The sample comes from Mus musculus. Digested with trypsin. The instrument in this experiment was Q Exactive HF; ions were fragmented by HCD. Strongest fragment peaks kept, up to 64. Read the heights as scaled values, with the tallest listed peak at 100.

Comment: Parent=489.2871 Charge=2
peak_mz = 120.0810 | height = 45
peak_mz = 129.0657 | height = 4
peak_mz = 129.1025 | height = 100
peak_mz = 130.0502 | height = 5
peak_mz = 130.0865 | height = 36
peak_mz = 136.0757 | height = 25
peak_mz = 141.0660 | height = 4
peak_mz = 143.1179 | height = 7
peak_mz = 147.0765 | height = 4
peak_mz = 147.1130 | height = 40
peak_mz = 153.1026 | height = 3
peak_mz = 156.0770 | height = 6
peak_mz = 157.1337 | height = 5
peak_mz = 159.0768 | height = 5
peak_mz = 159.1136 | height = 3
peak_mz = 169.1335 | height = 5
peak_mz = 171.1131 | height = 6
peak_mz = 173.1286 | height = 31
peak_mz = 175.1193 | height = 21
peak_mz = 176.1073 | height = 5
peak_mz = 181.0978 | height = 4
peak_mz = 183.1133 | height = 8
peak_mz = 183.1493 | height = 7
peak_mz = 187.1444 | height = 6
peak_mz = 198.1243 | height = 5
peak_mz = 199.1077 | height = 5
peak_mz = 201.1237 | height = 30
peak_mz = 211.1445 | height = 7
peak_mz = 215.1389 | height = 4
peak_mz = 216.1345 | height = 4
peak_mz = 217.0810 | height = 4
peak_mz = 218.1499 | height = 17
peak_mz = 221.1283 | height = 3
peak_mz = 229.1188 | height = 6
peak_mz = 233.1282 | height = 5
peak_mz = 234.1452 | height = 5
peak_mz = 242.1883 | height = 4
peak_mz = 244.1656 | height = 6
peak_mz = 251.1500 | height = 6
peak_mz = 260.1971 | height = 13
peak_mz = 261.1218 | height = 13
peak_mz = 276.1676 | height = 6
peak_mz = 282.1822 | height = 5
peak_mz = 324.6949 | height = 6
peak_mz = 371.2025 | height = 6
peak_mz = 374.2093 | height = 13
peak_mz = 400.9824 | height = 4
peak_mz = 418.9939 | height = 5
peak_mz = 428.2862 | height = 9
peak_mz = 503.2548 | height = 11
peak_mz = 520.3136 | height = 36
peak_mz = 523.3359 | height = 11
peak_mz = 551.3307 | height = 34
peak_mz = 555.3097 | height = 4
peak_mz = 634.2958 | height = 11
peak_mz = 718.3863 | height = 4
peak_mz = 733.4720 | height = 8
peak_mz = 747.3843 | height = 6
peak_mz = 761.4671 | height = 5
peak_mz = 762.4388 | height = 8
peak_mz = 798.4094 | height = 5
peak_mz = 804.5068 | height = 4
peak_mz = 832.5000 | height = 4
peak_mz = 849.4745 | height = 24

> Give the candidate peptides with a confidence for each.
KSIEPYLK
P(correct): 99%

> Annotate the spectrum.
129.1025 y1-H2O | 130.0865 y1-NH3 | 136.0757 Y immonium | 147.1130 y1 | 198.1243 b2-H2O | 199.1077 b2-NH3 | 216.1345 b2 | 242.1883 y2-H2O | 260.1971 y2 | 374.2093 internal-PYL | 520.3136 y4 | 555.3097 b5 | 762.4388 y6 | 849.4745 y7

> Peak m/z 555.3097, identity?
That peak, m/z 555.3097, is b5: the first 5 residues (KSIEP), charge 1+.